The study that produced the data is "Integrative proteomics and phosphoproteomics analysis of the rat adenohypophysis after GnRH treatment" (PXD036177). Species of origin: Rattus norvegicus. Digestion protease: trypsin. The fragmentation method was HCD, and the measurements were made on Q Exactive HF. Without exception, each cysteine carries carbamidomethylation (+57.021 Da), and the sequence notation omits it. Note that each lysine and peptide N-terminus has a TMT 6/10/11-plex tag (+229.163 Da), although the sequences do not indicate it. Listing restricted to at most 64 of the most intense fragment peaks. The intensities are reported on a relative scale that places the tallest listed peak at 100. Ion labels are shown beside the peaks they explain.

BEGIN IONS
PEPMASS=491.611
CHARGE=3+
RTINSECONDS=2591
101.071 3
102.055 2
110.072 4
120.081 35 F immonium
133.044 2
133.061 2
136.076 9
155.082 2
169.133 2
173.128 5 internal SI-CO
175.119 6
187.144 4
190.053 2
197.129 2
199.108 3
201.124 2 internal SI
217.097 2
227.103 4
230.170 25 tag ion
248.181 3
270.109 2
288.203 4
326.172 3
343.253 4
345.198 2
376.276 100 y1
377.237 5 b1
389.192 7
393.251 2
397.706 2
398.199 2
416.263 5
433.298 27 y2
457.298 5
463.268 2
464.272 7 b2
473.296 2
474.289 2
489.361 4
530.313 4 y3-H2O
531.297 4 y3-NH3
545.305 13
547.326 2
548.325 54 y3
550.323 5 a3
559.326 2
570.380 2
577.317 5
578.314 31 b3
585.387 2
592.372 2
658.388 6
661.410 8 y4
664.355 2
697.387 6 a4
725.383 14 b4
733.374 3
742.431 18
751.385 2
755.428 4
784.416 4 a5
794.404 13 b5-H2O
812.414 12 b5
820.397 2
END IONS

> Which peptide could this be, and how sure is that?
FSNFSIN(deam)GK (99%)

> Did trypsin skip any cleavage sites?
The peptide contains none.

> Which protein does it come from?
Neurobeachin (Nbea, A0A8I6AP41), residues 2856 to 2864.

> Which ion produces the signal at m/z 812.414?
The peak at m/z 812.414 is assigned to b5, which represents the first 5 residues (FSNFS), charge 1+.